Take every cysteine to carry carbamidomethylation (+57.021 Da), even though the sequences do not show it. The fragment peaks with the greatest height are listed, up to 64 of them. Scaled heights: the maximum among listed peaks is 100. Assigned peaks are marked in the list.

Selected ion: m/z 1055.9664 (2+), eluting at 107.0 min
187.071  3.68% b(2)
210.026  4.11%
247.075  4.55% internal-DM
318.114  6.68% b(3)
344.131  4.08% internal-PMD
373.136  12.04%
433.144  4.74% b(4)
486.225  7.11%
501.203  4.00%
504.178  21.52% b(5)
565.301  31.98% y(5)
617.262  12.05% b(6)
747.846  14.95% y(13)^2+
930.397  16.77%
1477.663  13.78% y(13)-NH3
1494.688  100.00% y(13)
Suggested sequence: ADMDALPMDEETNLPYASK - 0.90
Modifications: none
Chemical formula: C89H139N21O34S2
Intensity explained: 83%
Cleavages seen: 6 of 18
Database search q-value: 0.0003
Precursor neutral mass: 2109.918 Da
Stretches of unproven order: A1-D2, P7-L14, P15-K19

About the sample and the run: Digestion: trypsin. Measured on Q Exactive.